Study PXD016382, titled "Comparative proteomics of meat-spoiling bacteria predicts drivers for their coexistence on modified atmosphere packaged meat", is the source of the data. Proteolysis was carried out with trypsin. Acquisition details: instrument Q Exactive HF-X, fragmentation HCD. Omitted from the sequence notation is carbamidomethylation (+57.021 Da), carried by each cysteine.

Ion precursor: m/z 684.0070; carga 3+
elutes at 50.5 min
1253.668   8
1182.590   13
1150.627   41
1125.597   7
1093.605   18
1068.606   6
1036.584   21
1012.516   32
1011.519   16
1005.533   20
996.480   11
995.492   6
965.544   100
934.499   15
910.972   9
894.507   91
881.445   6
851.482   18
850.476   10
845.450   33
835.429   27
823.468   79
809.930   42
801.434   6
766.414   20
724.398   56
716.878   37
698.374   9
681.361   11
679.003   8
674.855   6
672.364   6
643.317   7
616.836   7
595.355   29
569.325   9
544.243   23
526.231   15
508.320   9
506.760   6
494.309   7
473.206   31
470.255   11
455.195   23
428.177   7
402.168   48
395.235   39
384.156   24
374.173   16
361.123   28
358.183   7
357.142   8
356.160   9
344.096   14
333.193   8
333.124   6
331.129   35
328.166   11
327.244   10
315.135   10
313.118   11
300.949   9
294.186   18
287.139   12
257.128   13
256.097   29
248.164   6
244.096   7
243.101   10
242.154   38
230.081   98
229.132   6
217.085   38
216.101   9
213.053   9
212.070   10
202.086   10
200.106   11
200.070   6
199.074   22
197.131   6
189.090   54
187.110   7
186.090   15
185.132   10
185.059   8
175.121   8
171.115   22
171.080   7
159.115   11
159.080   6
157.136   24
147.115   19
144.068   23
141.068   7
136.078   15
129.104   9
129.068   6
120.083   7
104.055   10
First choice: DNMASVAENLAVHEVHGTR - almost certain
Calculated monoisotopic mass: 2048.9698 Da
Backbone bonds with an ion: 15 of 18
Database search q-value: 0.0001
Protein: PF03932 family protein CutC (cutC, A0A1D2LQ14)
Location: 187-205
Taxon: Brochothrix thermosphacta
Peak labels: y_1 175.121; y_3 333.193; y_4 470.255; y_5 569.325; y_6 698.374; y_7 835.429; y_8 934.499; y_9 1005.533; y_11++ 616.836; y_12++ 681.361; y_13++ 716.878; y_14++ 766.414; y_15++ 809.930; y_16++ 845.450; y_17++ 910.972; b_2 230.081; b_3 361.123; b_2-H2O 212.070; b_2-NH3 213.053; b_3-NH3 344.096; a_2 202.086; a_3 333.124; internal-AEN 315.135; immonium M 104.055
Probably co-isolated: DTGGAAAVESLTFK, 2+, precursor 683.86. Ions: y_1 147.115; b_2 217.085; y_2 294.186; b_4 331.129; y_3 395.235; b_5 402.168; b_6 473.206; y_4 508.320; b_7 544.243; y_5 595.355; b_8 643.317; y_6 724.398; y_7 823.468; y_8 894.507; y_9 965.544; y_10 1036.584; y_11 1093.605; y_12 1150.627